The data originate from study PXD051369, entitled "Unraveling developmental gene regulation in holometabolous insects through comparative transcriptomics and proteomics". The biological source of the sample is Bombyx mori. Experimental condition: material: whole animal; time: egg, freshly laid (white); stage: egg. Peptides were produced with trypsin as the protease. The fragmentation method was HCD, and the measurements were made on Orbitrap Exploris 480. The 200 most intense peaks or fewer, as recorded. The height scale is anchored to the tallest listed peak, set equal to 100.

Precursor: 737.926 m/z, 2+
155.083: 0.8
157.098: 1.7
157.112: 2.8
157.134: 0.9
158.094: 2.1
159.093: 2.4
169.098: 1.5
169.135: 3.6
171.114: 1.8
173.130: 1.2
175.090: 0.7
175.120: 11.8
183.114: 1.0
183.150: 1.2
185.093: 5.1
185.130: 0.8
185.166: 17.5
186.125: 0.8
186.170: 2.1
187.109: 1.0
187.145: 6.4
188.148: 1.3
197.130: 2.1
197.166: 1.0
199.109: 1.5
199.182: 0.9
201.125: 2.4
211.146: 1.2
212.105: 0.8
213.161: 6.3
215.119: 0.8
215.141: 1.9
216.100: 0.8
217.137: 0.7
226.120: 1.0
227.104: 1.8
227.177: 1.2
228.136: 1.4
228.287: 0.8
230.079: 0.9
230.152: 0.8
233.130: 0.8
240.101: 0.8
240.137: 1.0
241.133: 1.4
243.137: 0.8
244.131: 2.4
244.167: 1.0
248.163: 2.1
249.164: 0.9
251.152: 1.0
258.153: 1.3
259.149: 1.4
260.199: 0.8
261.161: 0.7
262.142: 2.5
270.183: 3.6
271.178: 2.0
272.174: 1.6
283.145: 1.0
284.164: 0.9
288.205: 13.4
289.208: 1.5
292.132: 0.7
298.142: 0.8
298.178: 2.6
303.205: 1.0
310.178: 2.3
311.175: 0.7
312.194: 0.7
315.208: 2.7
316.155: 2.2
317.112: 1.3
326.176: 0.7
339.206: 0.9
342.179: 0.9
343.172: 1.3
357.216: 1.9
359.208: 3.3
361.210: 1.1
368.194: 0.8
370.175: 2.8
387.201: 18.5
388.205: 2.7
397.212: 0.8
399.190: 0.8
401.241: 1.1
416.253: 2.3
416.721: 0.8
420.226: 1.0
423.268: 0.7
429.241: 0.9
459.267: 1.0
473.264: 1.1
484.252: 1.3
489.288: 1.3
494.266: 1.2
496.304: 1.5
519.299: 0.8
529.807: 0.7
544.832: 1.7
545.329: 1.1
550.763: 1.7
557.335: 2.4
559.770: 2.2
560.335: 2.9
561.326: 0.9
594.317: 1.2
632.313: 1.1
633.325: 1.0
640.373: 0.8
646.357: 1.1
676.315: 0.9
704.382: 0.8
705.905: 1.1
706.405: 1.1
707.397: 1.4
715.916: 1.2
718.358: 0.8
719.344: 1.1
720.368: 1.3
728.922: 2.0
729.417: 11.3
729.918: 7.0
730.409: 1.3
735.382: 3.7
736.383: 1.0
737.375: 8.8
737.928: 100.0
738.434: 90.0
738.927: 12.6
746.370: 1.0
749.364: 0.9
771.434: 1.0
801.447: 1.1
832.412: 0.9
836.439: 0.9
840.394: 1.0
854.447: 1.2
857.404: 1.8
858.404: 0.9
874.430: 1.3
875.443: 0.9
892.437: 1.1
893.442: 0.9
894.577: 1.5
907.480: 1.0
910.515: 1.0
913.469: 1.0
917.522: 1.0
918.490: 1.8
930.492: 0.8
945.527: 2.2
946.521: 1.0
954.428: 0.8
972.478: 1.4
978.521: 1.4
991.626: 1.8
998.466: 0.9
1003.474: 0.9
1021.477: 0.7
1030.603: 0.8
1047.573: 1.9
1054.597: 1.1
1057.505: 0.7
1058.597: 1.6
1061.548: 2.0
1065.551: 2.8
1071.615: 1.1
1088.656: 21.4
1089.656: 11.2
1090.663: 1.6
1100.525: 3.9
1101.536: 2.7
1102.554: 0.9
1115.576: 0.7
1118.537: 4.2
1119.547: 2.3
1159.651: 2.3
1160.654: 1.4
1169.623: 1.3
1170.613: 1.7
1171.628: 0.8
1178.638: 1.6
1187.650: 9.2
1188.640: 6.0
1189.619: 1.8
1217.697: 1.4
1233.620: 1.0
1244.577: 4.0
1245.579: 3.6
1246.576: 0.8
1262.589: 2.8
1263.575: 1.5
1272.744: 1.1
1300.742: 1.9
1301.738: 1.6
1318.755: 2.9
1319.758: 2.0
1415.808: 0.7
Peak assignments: int(PG) 155.083, y1-17 158.094, y1 175.120, int(PI-28) 183.150, int(EP-28) 199.109, int(IL-28) 199.182, int(PI) 211.146, int(LE-28) 215.141, int(EP) 227.104, int(IL) 227.177, b2-17 241.133, int(LE) 243.137, y2-17 271.178, y2 288.205, y2 iso1 289.208, a3 359.208, b7^2 368.194, b3-17 370.175, b3 387.201, b3 iso1 388.205, b8^2 416.721, b9^2 473.264, b4 484.252, y9^2 496.304, b10^2 529.807, y10^2 544.832, y10^2 iso1 545.329, b7-17 718.358, parent-18^2 728.922, parent-17^2 729.417, parent-17^2 iso1 729.918, b7 735.382, b7 iso1 736.383, parent^2 737.928, parent^2 iso1 738.434, a9 917.522, b9 945.527, b10 1058.597, y10-17 1071.615, y10 1088.656, y10 iso1 1089.656, y10 iso2 1090.663, a11 1159.651, a11 iso1 1160.654, b11-17 1170.613, b11 1187.650, y11 1217.697, a12 1272.744, b12 1300.742, b12 iso1 1301.738, y12 1318.755, y12 iso1 1319.758
Call: RTEPPPGPILELR (prob. 0.99)
Mods: none; Elemental formula: C66H111N19O19; Calculated mass: 1473.8304 Da; Share of listed intensity explained: 58%; Backbone bonds with an ion: 10 of 12; Measured neutral mass: 1473.837 Da